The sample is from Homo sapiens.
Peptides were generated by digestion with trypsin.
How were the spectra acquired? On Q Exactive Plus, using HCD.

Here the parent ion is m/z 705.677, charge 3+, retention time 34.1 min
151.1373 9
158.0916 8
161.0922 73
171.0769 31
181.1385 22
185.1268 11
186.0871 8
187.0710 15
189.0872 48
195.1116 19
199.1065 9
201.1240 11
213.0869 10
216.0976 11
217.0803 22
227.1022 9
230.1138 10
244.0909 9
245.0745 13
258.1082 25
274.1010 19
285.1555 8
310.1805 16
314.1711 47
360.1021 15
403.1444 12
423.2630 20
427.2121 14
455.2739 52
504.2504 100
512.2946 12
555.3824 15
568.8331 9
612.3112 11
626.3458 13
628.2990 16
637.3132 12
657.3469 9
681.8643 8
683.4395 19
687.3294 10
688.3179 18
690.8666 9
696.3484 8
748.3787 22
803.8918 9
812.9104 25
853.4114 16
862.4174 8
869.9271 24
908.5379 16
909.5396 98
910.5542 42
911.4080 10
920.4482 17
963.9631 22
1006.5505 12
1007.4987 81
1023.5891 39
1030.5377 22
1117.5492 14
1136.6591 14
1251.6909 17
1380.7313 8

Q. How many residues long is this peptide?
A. Residues: 18.

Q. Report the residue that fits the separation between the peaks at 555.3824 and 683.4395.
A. The step is 128.0571; glutamine (Q) has residue mass 128.0586 and matches it.

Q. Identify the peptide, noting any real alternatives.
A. TSSTNEDEDLNPEQK(+4)IER(+6)
Posterior probability: 99%

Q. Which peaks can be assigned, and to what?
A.
m/z 181.1385: y1
m/z 310.1805: y2
m/z 423.2630: y3
m/z 555.3824: y4
m/z 683.4395: y5
m/z 909.5396: y7
m/z 455.2739: y7++
m/z 1023.5891: y8
m/z 512.2946: y8++
m/z 1136.6591: y9
m/z 568.8331: y9++
m/z 1251.6909: y10
m/z 626.3458: y10++
m/z 1380.7313: y11
m/z 690.8666: y11++
m/z 748.3787: y12++
m/z 812.9104: y13++
m/z 869.9271: y14++
m/z 920.4482: y15++
m/z 963.9631: y16++
m/z 1007.4987: y17++
m/z 189.0872: b2
m/z 1006.5505: y8-NH3
m/z 681.8643: y11-H2O++
m/z 803.8918: y13-H2O++
m/z 171.0769: b2-H2O
m/z 258.1082: b3-H2O
m/z 161.0922: a2
m/z 199.1065: PE-CO internal
m/z 216.0976: TN internal
m/z 217.0803: ED-CO internal
m/z 227.1022: PE internal
m/z 244.0909: NE internal
m/z 245.0745: ED internal
m/z 360.1021: DED internal

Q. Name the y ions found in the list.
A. y1, y2, y3, y4, y5, y7, y8, y9, y10, y11, y12, y13, y14, y15, y16 and y17.